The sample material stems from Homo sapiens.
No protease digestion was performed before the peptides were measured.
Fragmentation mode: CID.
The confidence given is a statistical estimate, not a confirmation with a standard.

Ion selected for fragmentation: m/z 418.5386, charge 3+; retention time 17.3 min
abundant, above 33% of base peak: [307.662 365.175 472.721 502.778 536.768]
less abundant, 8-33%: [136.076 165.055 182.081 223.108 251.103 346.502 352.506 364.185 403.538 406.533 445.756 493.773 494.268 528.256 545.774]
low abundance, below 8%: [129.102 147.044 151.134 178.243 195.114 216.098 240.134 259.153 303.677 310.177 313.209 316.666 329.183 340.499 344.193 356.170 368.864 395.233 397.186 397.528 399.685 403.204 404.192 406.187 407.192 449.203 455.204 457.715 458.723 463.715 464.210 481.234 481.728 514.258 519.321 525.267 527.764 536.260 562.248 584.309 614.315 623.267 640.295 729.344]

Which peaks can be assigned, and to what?
182.081	y1 +Y
310.177	y2 +K
525.267	y4 +SQ
640.295	y5 +D
313.209	b2 +RR
614.315	b4 +WD
307.662	b4++
729.344	b5 +D
365.175	b5++
472.721	b7++ +SQ
536.768	b8++ +K
623.267	y5-NH3
356.170	b5-H2O++
399.685	b6-H2O++
463.715	b7-H2O++
464.210	b7-NH3++
527.764	b8-H2O++
528.256	b8-NH3++
216.098	int SQ
344.193	int SQK
136.076	imm Y

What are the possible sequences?
RRWDDSQKY [0.99]

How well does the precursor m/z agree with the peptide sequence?
The computed m/z is 418.5389; the error is therefore -0.7 ppm.